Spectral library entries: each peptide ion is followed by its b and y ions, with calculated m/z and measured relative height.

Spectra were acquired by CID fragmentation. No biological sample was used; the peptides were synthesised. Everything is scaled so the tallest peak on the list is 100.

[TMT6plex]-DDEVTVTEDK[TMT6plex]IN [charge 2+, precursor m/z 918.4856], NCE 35
345.197; 17 = b1
460.224; 71 = b2
589.267; 53 = b3
603.403; 77 = y3
688.335; 40 = b4
688.877; 9 = y10++
718.430; 17 = y4
746.391; 2 = y11++
789.383; 28 = b5
795.917; 85 = b10++
847.472; 12 = y5
852.459; 52 = b11++
888.451; 46 = b6
948.520; 42 = y6
989.499; 12 = b7
1047.588; 19 = y7
1118.542; 15 = b8
1148.636; 40 = y8
1233.568; 100 = b9
1247.704; 19 = y9
1376.747; 29 = y10
1491.774; 10 = y11
1590.826; 2 = b10

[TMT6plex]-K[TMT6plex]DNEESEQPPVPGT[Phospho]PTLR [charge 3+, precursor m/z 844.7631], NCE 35
294.218; 2 = b1++
351.731; 3 = b2++
460.734; 3 = y8++
473.274; 7 = b4++
486.303; 24 = y4
509.260; 8 = y9++
537.795; 4 = b5++
557.786; 17 = y10++
581.311; 50 = b6++
587.428; 92 = b1
621.816; 1 = y11++
645.833; 13 = b7++
667.317; 2 = y5
686.337; 43 = y12++
702.455; 1 = b2
709.862; 100 = b8++
724.339; 6 = y6
729.853; 4 = y13++
758.388; 17 = b9++
794.374; 10 = y14++
806.915; 8 = b10++
816.498; 13 = b3
821.392; 17 = y7
856.449; 25 = b11++
858.896; 14 = y15++
904.975; 1 = b12++
915.917; 7 = y16++
920.460; 2 = y8
933.486; 4 = b13++
945.541; 5 = b4
973.431; 88 = y17++
1017.513; 11 = y9
1023.993; 1 = b14++
1072.519; 1 = b15++
1074.583; 2 = b5
1114.566; 24 = y10
1161.615; 8 = b6
1179.585; 12 = b17++
1242.624; 2 = y11
1290.658; 3 = b7
1371.667; 3 = y12
1418.716; 17 = b8
1458.699; 3 = y13
1515.769; 2 = b9
1945.854; 2 = y17

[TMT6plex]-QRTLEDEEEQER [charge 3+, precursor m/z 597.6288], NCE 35
175.119; 5 = y1
257.669; 2 = b2++
304.162; 2 = y2
308.192; 3 = b3++
358.229; 2 = b1
364.734; 4 = b4++
429.256; 15 = b5++
432.220; 16 = y3
467.691; 1 = y7++
486.769; 100 = b6++
514.330; 4 = b2
532.212; 1 = y8++
551.291; 14 = b7++
561.263; 18 = y4
615.812; 21 = b8++
639.278; 1 = y10++
680.333; 22 = b9++
690.305; 10 = y5
717.329; 2 = y11++
728.462; 1 = b4
744.362; 18 = b10++
808.884; 36 = b11++
819.348; 40 = y6
857.504; 1 = b5
934.375; 10 = y7
972.531; 2 = b6
1063.417; 4 = y8

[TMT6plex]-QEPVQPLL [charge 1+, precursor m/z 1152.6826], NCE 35
358.229; 5 = b1
487.271; 30 = b2
584.324; 5 = b3
666.419; 6 = y6
683.393; 22 = b4
795.461; 3 = y7
811.451; 100 = b5
908.504; 5 = b6
1021.588; 32 = b7

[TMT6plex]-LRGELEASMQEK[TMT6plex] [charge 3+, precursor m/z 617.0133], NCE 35
250.181; 4 = b2++
278.692; 1 = b3++
317.192; 5 = y3++
343.254; 31 = b1
376.276; 77 = y1
382.712; 3 = y4++
399.755; 6 = b5++
426.228; 1 = y5++
461.747; 4 = y6++
464.277; 77 = b6++
499.355; 36 = b2
505.318; 91 = y2
526.268; 4 = y7++
543.311; 89 = b8++
556.377; 5 = b3
582.810; 6 = y8++
608.831; 32 = b9++
633.377; 72 = y3
672.861; 100 = b10++
675.842; 2 = y10++
685.419; 5 = b4
737.382; 61 = b11++
753.893; 6 = y11++
764.417; 27 = y4
798.503; 5 = b5
851.449; 19 = y5
922.487; 18 = y6
927.546; 11 = b6
998.583; 13 = b7
1051.529; 4 = y7
1085.615; 15 = b8
1164.613; 3 = y8
1216.656; 10 = b9
1350.677; 1 = y10

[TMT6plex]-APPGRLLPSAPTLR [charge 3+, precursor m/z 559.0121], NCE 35
175.119; 14 = y1
288.203; 3 = y2
301.207; 43 = b1
354.721; 50 = b5++
371.216; 16 = y7++
389.251; 7 = y3
398.260; 7 = b2
411.263; 8 = b6++
427.758; 2 = y8++
467.805; 18 = b7++
484.300; 1 = y9++
486.303; 16 = y4
495.313; 1 = b3
516.332; 3 = b8++
552.334; 9 = b4
590.862; 2 = y11++
595.366; 61 = b10++
639.388; 9 = y12++
644.373; 18 = y6
687.914; 99 = y13++
694.417; 82 = b12++
741.425; 100 = y7
750.959; 62 = b13++
854.509; 13 = y8
934.604; 3 = b7
967.594; 23 = y9
1189.725; 2 = b10

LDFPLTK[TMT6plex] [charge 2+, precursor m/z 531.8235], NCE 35
229.118; 5 = b2
376.276; 60 = y1
417.768; 95 = y5++
473.239; 7 = b4
475.281; 5 = y6++
477.323; 44 = y2
586.324; 14 = b5
590.407; 20 = y3
687.460; 100 = y4
834.529; 3 = y5

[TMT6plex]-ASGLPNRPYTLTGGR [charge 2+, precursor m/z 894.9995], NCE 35
301.207; 4 = b1
388.239; 2 = b2
445.261; 10 = b3
503.294; 2 = y5
558.345; 16 = b4
593.333; 8 = b9++
604.341; 4 = y6
616.331; 8 = y11++
643.856; 2 = b10++
672.873; 6 = y12++
700.398; 2 = b11++
701.383; 6 = y13++
744.900; 6 = y14++
750.922; 6 = b12++
767.405; 2 = y7
769.441; 2 = b6
779.433; 4 = b13++
807.944; 18 = b14++
864.457; 100 = y8
925.542; 10 = b7
1185.658; 2 = b9
1399.790; 4 = b11
1614.880; 12 = b14

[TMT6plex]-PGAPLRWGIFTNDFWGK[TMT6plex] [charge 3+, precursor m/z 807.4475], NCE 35
376.276; 13 = y1
384.244; 5 = b2
411.263; 5 = b6++
433.297; 18 = y2
455.282; 13 = b3
504.303; 1 = b7++
532.814; 3 = b8++
552.334; 2 = b4
589.356; 5 = b9++
619.377; 22 = y3
622.319; 3 = y8++
662.890; 7 = b10++
665.418; 4 = b5
678.861; 3 = y9++
707.372; 4 = y10++
713.414; 9 = b11++
766.445; 57 = y4
770.435; 19 = b12++
800.411; 2 = y11++
821.519; 2 = b6
827.949; 100 = b13++
878.462; 3 = y12++
881.472; 11 = y5
901.483; 18 = b14++
935.004; 2 = y13++
983.530; 21 = y14++
994.523; 13 = b15++
995.515; 8 = y6
1007.599; 2 = b7
1019.049; 6 = y15++
1023.033; 7 = b16++
1047.560; 15 = y16++
1064.620; 3 = b8
1096.562; 56 = y7
1177.704; 3 = b9
1243.631; 3 = y8
1324.773; 2 = b10
1413.736; 2 = y10
1425.820; 3 = b11
1599.816; 2 = y11
1654.890; 2 = b13

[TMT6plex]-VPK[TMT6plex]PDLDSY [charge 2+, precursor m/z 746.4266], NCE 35
329.239; 22 = b1
440.805; 1 = b4++
497.224; 3 = y4
498.318; 71 = b5++
554.860; 5 = b6++
582.311; 3 = y8++
612.251; 100 = y5
655.890; 7 = b8++
709.304; 4 = y6
783.549; 4 = b3
1066.562; 2 = y7
1163.615; 44 = y8

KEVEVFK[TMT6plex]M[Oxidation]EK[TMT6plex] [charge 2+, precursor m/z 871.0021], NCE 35
366.700; 4 = b6++
376.276; 66 = y1
486.256; 2 = b4
505.318; 21 = y2
545.329; 8 = b7++
578.844; 2 = y5++
585.324; 3 = b5
618.847; 4 = b8++
628.378; 8 = y6++
652.354; 97 = y3
683.368; 20 = b9++
692.899; 5 = y7++
732.393; 6 = b6
742.433; 84 = y8++
806.955; 100 = y9++
1009.612; 24 = y4
1089.651; 69 = b7
1156.680; 2 = y5
1236.686; 51 = b8
1255.748; 3 = y6
1365.729; 30 = b9
1384.791; 10 = y7
1483.859; 1 = y8
1612.902; 2 = y9

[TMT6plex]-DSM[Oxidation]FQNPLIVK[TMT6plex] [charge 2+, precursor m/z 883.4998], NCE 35
345.197; 25 = b1
376.276; 75 = y1
475.344; 100 = y2
588.428; 25 = y3
798.565; 100 = y5
854.392; 25 = b5
912.608; 25 = y6
968.435; 50 = b6
1291.655; 25 = b9
1390.724; 25 = b10

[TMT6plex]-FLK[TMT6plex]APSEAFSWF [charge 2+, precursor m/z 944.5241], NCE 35
352.166; 1 = y2
377.239; 4 = b1
490.323; 6 = b2
551.855; 3 = b6++
586.266; 1 = y4
616.376; 37 = b7++
651.895; 47 = b8++
725.429; 64 = b9++
756.408; 3 = y11++
768.945; 100 = b10++
786.346; 2 = y6
847.581; 37 = b3
861.985; 21 = b11++
873.378; 2 = y7
918.618; 21 = b4
970.430; 4 = y8
1041.468; 4 = y9
1102.703; 2 = b6
1231.745; 5 = b7
1302.782; 5 = b8
1398.725; 8 = y10
1449.851; 4 = b9
1511.810; 4 = y11
1536.883; 4 = b10